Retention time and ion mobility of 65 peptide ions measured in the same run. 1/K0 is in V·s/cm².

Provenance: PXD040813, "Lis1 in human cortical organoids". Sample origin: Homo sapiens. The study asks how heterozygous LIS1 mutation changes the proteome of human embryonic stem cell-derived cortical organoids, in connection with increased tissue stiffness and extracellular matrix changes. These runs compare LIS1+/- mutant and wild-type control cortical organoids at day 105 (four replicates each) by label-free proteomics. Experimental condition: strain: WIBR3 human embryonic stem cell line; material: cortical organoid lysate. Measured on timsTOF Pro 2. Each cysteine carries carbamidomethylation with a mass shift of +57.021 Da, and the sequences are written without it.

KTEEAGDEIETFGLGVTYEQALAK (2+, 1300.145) RT 65.5 min; 1/K0 = 1.285
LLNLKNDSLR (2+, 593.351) RT 30.9 min; 1/K0 = 0.905
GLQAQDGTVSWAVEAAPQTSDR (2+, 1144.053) RT 52.6 min; 1/K0 = 1.172
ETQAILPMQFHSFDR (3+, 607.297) RT 57.0 min; 1/K0 = 0.836
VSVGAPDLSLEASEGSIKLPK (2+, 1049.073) RT 59.0 min; 1/K0 = 1.245
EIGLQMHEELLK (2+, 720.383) RT 48.0 min; 1/K0 = 0.993
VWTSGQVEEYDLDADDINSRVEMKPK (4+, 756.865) RT 53.7 min; 1/K0 = 0.924
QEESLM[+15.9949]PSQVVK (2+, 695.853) RT 27.6 min; 1/K0 = 0.935
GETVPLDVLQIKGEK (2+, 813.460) RT 52.3 min; 1/K0 = 1.048
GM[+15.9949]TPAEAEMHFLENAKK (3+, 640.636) RT 42.0 min; 1/K0 = 0.832
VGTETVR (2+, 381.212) RT 5.5 min; 1/K0 = 0.715
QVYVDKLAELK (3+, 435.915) RT 39.9 min; 1/K0 = 0.735
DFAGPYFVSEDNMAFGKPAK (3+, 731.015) RT 61.7 min; 1/K0 = 0.930
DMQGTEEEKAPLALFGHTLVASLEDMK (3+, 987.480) RT 92.1 min; 1/K0 = 1.020
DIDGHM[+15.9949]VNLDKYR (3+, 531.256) RT 28.0 min; 1/K0 = 0.796
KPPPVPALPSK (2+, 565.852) RT 25.5 min; 1/K0 = 0.883
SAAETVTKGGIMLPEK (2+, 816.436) RT 35.6 min; 1/K0 = 1.054
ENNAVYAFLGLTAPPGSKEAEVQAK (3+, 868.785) RT 65.8 min; 1/K0 = 0.967
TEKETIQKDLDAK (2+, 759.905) RT 12.9 min; 1/K0 = 0.961
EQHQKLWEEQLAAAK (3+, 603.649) RT 35.3 min; 1/K0 = 0.849
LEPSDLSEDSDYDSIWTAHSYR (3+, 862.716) RT 59.4 min; 1/K0 = 0.998
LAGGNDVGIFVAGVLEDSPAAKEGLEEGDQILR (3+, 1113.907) RT 91.9 min; 1/K0 = 1.089
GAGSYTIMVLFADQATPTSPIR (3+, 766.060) RT 82.2 min; 1/K0 = 0.935
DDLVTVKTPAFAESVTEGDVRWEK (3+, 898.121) RT 61.4 min; 1/K0 = 1.060
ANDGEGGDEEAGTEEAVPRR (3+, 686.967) RT 16.3 min; 1/K0 = 0.899
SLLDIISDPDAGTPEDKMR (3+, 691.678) RT 64.3 min; 1/K0 = 0.930
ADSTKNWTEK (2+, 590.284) RT 5.7 min; 1/K0 = 0.852
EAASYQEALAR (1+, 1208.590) RT 24.3 min; 1/K0 = 1.495
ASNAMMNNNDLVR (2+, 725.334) RT 29.1 min; 1/K0 = 0.943
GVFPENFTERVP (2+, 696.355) RT 58.0 min; 1/K0 = 0.945
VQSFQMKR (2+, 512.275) RT 10.2 min; 1/K0 = 0.815
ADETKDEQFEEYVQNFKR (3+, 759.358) RT 46.6 min; 1/K0 = 0.932
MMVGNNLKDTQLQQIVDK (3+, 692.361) RT 50.6 min; 1/K0 = 0.920
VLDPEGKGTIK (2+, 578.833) RT 14.5 min; 1/K0 = 0.893
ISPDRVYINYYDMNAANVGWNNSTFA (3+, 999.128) RT 77.3 min; 1/K0 = 0.993
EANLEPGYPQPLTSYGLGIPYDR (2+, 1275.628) RT 72.6 min; 1/K0 = 1.260
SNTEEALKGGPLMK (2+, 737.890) RT 27.6 min; 1/K0 = 0.983
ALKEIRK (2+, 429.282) RT 2.5 min; 1/K0 = 0.760
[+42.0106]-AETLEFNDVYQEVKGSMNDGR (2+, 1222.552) RT 74.5 min; 1/K0 = 1.310
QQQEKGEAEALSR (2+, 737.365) RT 7.9 min; 1/K0 = 0.958
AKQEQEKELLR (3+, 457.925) RT 7.8 min; 1/K0 = 0.710
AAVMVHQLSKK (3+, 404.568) RT 8.2 min; 1/K0 = 0.664
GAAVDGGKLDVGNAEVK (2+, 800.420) RT 28.1 min; 1/K0 = 1.071
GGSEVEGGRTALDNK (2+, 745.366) RT 10.2 min; 1/K0 = 1.009
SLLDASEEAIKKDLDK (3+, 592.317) RT 56.6 min; 1/K0 = 0.828
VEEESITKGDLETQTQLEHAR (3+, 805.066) RT 34.2 min; 1/K0 = 1.007
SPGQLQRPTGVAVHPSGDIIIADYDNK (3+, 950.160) RT 49.3 min; 1/K0 = 1.007
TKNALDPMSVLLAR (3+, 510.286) RT 61.5 min; 1/K0 = 0.775
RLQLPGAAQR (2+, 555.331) RT 19.7 min; 1/K0 = 0.859
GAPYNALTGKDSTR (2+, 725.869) RT 18.0 min; 1/K0 = 1.000
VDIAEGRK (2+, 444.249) RT 5.7 min; 1/K0 = 0.782
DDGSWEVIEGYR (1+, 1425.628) RT 56.2 min; 1/K0 = 1.532
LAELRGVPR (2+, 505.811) RT 21.3 min; 1/K0 = 0.825
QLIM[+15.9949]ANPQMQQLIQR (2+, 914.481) RT 54.5 min; 1/K0 = 1.065
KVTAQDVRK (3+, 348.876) RT 0.9 min; 1/K0 = 0.659
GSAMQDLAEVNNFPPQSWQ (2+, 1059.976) RT 73.9 min; 1/K0 = 1.162
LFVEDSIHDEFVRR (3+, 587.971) RT 48.3 min; 1/K0 = 0.838
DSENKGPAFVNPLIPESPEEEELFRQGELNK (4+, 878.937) RT 70.7 min; 1/K0 = 0.993
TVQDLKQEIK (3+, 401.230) RT 18.8 min; 1/K0 = 0.685
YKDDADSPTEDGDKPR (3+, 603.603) RT 7.5 min; 1/K0 = 0.854
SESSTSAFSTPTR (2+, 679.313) RT 19.3 min; 1/K0 = 0.904
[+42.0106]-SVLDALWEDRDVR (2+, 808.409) RT 75.0 min; 1/K0 = 1.035
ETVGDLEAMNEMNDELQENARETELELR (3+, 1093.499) RT 73.3 min; 1/K0 = 1.030
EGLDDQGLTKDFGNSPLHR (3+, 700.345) RT 46.4 min; 1/K0 = 0.923
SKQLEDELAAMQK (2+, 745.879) RT 36.0 min; 1/K0 = 0.983